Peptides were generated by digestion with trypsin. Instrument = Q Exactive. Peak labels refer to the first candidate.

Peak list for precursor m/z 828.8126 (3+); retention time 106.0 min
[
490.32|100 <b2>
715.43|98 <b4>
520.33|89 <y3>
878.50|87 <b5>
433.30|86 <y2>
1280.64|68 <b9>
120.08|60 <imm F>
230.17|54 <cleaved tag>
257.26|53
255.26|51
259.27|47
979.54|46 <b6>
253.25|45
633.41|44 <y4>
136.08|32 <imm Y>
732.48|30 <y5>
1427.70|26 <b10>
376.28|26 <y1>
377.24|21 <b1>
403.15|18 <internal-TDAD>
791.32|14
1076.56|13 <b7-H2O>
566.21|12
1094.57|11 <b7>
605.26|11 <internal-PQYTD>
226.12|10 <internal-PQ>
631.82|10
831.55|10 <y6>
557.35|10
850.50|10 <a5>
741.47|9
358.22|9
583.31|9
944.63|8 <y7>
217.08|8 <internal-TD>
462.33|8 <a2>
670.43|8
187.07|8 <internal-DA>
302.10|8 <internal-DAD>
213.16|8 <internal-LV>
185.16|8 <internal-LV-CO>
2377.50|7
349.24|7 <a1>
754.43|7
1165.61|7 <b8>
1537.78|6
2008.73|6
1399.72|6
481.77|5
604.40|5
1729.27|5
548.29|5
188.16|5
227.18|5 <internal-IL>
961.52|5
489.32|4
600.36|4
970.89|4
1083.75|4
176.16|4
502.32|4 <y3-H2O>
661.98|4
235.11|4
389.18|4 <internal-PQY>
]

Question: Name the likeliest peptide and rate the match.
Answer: {"[TMT6plex]-FLPQYTDADFILVVLSGK[TMT6plex]": "high"}